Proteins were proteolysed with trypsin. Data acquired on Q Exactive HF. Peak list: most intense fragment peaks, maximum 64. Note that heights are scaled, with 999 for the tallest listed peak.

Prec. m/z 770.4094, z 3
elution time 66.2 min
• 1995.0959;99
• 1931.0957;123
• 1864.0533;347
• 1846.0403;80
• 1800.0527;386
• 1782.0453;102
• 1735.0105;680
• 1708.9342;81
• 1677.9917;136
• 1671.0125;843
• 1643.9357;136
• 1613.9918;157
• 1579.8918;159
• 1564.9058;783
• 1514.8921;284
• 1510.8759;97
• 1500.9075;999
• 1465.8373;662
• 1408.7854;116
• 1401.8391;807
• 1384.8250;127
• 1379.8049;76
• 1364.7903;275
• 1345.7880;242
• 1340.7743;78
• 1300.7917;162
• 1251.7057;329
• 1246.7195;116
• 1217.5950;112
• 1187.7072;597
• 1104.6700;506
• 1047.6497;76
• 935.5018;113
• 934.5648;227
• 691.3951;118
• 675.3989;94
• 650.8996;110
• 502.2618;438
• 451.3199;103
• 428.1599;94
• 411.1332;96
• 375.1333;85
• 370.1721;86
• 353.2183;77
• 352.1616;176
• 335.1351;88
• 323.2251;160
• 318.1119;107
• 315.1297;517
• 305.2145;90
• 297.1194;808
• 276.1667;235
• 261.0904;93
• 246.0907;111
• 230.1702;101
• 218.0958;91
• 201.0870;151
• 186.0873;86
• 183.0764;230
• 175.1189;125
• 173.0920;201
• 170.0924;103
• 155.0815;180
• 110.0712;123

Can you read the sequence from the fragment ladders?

The precursor's neutral mass is 2308.206 Da, given m/z 770.4094 and charge 3+.

Stepping through the y ions from the C-terminus, beginning from water plus a proton (19.018):
y1 175.1189: +156.1011 = R
y2 276.1667: +101.0478 = T
y4 502.2618: +226.0951 = a mass that would fit E + P
y5 934.5648: +432.3030 = K(+304.21)
y6 1047.6497: +113.0849 = L/I
y7 1104.6700: +57.0203 = G
y8 1251.7057: +147.0357 = M(+15.99)
y9 1364.7903: +113.0846 = L/I
y10 1465.8373: +101.0470 = T
y11 1564.9058: +99.0685 = V
y12 1677.9917: +113.0859 = L/I
y13 1735.0105: +57.0188 = G
y14 1864.0533: +129.0428 = E
y15 1995.0959: +131.0426 = M
Remaining mass between the last y ion and MH+: 314.12 = an unread stretch

The b series goes from the N-terminus, and its starting value is a proton (1.007):
b2 201.0870: +200.0797 = a mass that would fit A + E
b3 315.1297: +114.0427 = N

Reading, N- to C-terminus: {200.0797}NMEGLVTLM(ox)GLK(tmtpro){226.0951}TR (unresolved stretches are given as masses). Any L could be I.

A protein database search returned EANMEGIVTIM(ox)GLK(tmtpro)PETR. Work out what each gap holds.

- EA: calculated 200.080, observed 200.0797
- PE: calculated 226.095, observed 226.0951
Calculated mass 2308.209 Da; observed 2308.206 Da.

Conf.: 0.99
Matched peaks:
1500.9075 → y11-CH4SO
1671.0125 → y13-CH4SO
297.1194 → b3-H2O
1401.8391 → y10-CH4SO
1564.9058 → y11
1735.0105 → y13
1465.8373 → y10
1187.7072 → y8-CH4SO
315.1297 → b3
1104.6700 → y7
502.2618 → y4
1800.0527 → y14-CH4SO
1864.0533 → y14
1251.7057 → y8
1364.7903 → y9
276.1667 → y2
183.0764 → b2-H2O
934.5648 → y5
173.0920 → a2
1300.7917 → y9-CH4SO
1613.9918 → y12-CH4SO
201.0870 → b2
1677.9917 → y12
175.1189 → y1
1931.0957 → y15-CH4SO
246.0907 → int(NM)
318.1119 → int(MEG)
1995.0959 → y15
428.1599 → b4-H2O
261.0904 → int(ME)
218.0958 → int(NM-CO)
305.2145 → cleaved tag
186.0873 → int(AN)
375.1333 → int(NME)
1846.0403 → y14-H2O
1047.6497 → y6